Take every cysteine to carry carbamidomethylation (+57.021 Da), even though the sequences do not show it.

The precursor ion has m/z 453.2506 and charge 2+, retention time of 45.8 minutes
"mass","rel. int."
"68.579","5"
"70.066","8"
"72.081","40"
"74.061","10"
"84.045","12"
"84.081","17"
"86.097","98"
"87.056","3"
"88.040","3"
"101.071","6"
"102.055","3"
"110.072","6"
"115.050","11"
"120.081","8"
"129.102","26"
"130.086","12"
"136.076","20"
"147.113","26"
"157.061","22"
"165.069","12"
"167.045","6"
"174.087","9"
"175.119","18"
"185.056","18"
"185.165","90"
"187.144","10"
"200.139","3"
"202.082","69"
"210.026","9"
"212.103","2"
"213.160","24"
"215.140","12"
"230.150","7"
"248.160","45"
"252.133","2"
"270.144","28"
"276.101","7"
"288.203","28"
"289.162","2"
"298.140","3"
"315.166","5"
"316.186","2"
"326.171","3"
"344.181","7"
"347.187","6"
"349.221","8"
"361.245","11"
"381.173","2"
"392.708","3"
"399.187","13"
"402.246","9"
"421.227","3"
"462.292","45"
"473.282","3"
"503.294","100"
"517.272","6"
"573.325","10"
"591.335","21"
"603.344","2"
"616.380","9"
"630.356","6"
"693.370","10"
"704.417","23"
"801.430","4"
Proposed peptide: SNLETITK - 99%
PTMs: none
Monoisotopic mass: 904.4866 Da
Mass error: +0.1 ppm
Intensity explained: 47%
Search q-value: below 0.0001
From protein: Aspartate aminotransferase (aspC, P72173)
Position in protein: 385-392
Protein's organism: Pseudomonas aeruginosa
Observed mass: 904.487 Da
Assignments: 74.06 imm T | 84.05 imm E-H2O | 84.08 imm K-NH3 | 86.10 imm L/I | 87.06 imm N | 102.06 imm E | 129.10 y1-H2O | 130.09 y1-NH3 | 147.11 y1 | 174.09 a2 | 185.06 b2-NH3 | 202.08 b2 | 230.15 y2-H2O | 248.16 y2 | 298.14 b3-NH3 | 315.17 b3 | 316.19 TIT internal | 326.17 LET-H2O internal | 344.18 LET internal | 361.25 y3 | 462.29 y4 | 573.33 y5-H2O | 591.34 y5 | 704.42 y6 | 801.43 y7-NH3

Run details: The biological source of the sample is Pseudomonas aeruginosa PAO1. Conditions of this sample: strain: PAO1; material: cell lysate; medium: iron-starvation medium. The digestion used trypsin. Instrument | Q Exactive.